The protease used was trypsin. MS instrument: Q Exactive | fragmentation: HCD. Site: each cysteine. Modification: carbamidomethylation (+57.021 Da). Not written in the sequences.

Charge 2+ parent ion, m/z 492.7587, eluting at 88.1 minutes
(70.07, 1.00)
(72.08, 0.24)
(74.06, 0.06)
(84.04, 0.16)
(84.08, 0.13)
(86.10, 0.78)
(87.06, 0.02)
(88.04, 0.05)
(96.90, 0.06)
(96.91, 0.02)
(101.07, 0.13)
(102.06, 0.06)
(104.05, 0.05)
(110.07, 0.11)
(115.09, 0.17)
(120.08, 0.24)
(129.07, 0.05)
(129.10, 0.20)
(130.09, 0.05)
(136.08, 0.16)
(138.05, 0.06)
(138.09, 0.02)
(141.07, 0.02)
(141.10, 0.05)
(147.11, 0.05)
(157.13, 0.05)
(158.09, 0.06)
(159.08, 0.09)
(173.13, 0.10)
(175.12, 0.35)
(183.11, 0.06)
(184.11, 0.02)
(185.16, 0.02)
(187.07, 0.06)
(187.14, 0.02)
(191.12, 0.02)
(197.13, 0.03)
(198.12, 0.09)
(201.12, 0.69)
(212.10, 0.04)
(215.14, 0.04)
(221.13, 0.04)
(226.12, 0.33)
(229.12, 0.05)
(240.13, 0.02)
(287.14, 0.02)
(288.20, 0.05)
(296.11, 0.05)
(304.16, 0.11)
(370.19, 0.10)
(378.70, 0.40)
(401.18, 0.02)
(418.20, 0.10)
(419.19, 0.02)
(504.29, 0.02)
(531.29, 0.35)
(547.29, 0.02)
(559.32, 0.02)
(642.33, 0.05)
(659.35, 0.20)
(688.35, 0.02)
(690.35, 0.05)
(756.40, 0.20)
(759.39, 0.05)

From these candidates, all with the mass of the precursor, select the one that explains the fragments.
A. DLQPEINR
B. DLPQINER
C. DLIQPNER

The answer is B. Matched b and y ions stand at 5 for A, 8 for B and 6 for C.

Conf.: 99%
Annotation:
  70.07 imm. P
  84.04 imm. E-H2O
  86.10 imm. L/I
  87.06 imm. N
  88.04 a1
  101.07 imm. Q
  102.06 imm. E
  158.09 y1-NH3
  175.12 y1
  198.12 internal PQ-CO
  201.12 a2
  226.12 internal PQ
  229.12 b2
  287.14 y2-NH3
  304.16 y2
  370.19 y6-NH3++
  378.70 y6++
  401.18 y3-NH3
  418.20 y3
  531.29 y4
  659.35 y5
  756.40 y6